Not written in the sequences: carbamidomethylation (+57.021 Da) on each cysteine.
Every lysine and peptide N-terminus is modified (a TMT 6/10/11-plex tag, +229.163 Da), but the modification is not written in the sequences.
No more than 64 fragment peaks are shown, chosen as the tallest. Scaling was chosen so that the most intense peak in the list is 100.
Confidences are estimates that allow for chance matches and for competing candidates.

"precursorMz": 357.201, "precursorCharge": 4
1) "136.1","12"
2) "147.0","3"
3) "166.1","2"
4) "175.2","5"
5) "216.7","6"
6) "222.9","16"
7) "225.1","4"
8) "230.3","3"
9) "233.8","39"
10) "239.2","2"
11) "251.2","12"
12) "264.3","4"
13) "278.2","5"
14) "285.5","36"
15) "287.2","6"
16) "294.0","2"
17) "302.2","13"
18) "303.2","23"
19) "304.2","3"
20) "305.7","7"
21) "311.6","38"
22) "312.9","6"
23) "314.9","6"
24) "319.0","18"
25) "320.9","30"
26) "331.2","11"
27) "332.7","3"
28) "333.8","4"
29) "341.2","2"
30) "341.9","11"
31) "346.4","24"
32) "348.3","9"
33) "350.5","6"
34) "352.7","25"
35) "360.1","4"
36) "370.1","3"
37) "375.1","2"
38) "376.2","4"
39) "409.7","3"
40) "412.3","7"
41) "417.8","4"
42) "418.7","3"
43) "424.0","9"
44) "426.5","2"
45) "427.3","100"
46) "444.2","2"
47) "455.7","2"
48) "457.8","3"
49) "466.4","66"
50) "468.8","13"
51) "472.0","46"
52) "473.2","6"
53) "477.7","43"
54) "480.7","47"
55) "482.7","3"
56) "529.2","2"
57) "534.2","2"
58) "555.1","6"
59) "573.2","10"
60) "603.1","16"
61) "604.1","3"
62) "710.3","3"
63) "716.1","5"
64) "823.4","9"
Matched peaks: 427.3 y6++ | 466.4 y3 | 480.7 b6++ | 472.0 b2 | 477.7 y7++ | 233.8 y3++ | 285.5 y6+++ | 320.9 b6+++ | 352.7 p-H2O++++ | 303.2 y2 | 319.0 y7+++ | 603.1 y4 | 468.8 y7-H2O++ | 302.2 y4++ | 136.1 imm(Y) | 331.2 a1 | 573.2 b3 | 823.4 b5 | 473.2 b2 iso1 | 604.1 y4 iso1 | 710.3 b4 | 444.2 a2
Putative IDs:
1. EITHIHYQR [99%]
Formula: C61[13C]4H101N18[15N]O17; Calculated mass: 1424.7727 Da; Matched intensity: 69%; Bond coverage: 6 of 8; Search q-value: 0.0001; Protein match: Contactin-1 (Cntn1, P12960); Position in protein: 552-560; Protein's organism: Mus musculus; Observed mass: 1424.775 Da

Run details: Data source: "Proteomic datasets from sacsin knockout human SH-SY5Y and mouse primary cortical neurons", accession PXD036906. Source species: Mus musculus. The proteins were cleaved with trypsin. Ion dissociation was performed by CID. Expect fragment mass errors of up to 0.5 m/z.